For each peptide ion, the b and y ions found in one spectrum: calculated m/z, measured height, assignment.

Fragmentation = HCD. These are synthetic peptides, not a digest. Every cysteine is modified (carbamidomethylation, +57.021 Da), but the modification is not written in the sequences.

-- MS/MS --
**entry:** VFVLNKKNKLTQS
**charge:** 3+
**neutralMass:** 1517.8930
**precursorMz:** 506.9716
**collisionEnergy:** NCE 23
#m/z,RA,Annotation
106.050,30,y1
247.144,250,b2
346.213,30,b3
472.290,30,b8^2+
530.809,50,y9^2+
587.351,190,y10^2+
636.885,1000,y11^2+
690.378,20,y6
707.432,50,b12^2+
710.420,350,y12^2+

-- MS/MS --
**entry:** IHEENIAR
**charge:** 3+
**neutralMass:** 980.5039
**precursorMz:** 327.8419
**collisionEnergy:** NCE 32
#m/z,RA,Annotation
175.119,340,y1
180.124,20,y3^2+
246.156,1000,y2
251.150,410,b2
359.240,110,y3
380.193,230,b3
473.283,20,y4
509.235,80,b4
623.278,50,b5

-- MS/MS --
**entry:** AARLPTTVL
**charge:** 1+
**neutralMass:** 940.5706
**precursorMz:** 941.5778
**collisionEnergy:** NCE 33
#m/z,RA,Annotation
143.081,127,b2
299.183,1000,b3
332.218,48,y3
412.267,508,b4
530.318,619,y5
610.367,79,b6
643.403,95,y6
711.415,111,b7
799.504,95,y7
810.483,333,b8

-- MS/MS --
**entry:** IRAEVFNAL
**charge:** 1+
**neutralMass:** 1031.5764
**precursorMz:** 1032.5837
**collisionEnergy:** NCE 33
#m/z,RA,Annotation
270.192,130,b2
341.230,50,b3
470.272,230,b4
569.341,100,b5
830.452,100,b7
901.489,100,b8
919.500,1000,y8

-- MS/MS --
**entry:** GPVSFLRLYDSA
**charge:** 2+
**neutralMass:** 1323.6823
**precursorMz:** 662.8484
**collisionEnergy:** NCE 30
#m/z,RA,Annotation
155.081,791,b2
177.087,224,y2
254.150,239,b3
292.114,45,y3
341.182,75,b4
574.809,75,b10^2+
618.325,45,b11^2+
634.338,134,y11^2+
724.362,164,y6
757.436,90,b7
837.446,343,y7
870.520,119,b8
984.515,388,y8
1071.547,1000,y9
1148.610,224,b10
1170.615,239,y10

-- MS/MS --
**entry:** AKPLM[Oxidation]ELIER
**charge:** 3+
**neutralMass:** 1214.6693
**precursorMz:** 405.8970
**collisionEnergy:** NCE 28
#m/z,RA,Annotation
175.119,230,y1
200.139,160,b2
209.126,40,y3^2+
265.668,20,y4^2+
279.159,50,b5^2+
304.162,300,y2
343.681,40,b6^2+
400.223,30,b7^2+
403.707,30,y6^2+
410.276,70,b4
417.246,1000,y3
460.250,30,y7^2+
508.776,300,y8^2+
530.330,300,y4
557.312,50,b5
572.823,100,y9^2+
659.372,430,y5
686.354,180,b6
799.438,30,b7
806.408,110,y6
919.492,40,y7

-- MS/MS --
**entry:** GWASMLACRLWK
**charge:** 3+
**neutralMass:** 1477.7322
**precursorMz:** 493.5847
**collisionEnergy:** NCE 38
#m/z,RA,Annotation
147.113,360,y1
244.108,650,b2
333.192,140,y2
417.226,90,y6^2+
473.768,200,y7^2+
539.288,90,y8^2+
582.804,140,y9^2+
602.377,70,y4
618.323,140,y10^2+
762.408,420,y5
833.445,1000,y6
946.529,540,y7
1077.570,100,y8